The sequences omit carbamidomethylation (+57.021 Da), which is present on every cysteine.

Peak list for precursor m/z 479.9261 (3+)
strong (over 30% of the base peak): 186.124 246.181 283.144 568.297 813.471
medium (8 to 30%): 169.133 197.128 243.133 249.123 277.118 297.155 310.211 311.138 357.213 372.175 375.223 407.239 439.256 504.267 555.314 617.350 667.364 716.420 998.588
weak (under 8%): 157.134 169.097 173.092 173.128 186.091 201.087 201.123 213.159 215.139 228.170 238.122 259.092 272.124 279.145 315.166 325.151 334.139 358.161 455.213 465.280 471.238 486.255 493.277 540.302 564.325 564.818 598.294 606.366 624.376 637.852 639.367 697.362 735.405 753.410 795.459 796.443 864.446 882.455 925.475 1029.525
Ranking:
1. YFEGKPVIEEVK	secure
Mods: none
Chemical formula: C68H104N14O20
Theoretical neutral mass: 1436.7551 Da
Precursor error: +0.9 ppm
Bond coverage: 9 of 11
Protein: Small ribosomal subunit protein uS8 (rpsH, Q9HWE9)
Location: 65-76
Protein's organism: Pseudomonas aeruginosa
Precursor neutral mass: 1436.756 Da
Order not fixed by the main ion series: G4-K5, V11-K12
Annotation: int(PV-CO) (169.133), int(GK) (186.124), int(PV) (197.128), int(VI) (213.159), int(IE-CO) (215.139), y2-H2O (228.170), int(IE) (243.133), y2 (246.181), int(FE-CO) (249.123), int(EE) (259.092), int(FE) (277.118), a2 (283.144), int(EGK-H2O) (297.155), int(PVI) (310.211), b2 (311.138), int(EGK) (315.166), int(FEG) (334.139), y3-H2O (357.213), int(EEV) (358.161), int(IEE) (372.175), y3 (375.223), y7 2+ (407.239), int(PVIE) (439.256), y4-H2O (486.255), y4 (504.267), y10-H2O 2+ (555.314), int(PVIEE) (568.297), y5 (617.350), y11 2+ (637.852), int(PVIEEV) (667.364), y6 (716.420), y7-H2O (795.459), y7-NH3 (796.443), y7 (813.471), y9 (998.588)

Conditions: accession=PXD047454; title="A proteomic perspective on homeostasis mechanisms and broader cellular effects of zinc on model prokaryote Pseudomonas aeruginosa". Source organism: Pseudomonas aeruginosa PAO1. Sample details: material: cells; medium: M9 minimal medium; time: 16 h (mid-log phase). The peptides result from digestion with trypsin. Measurements were performed with Q Exactive as the instrument.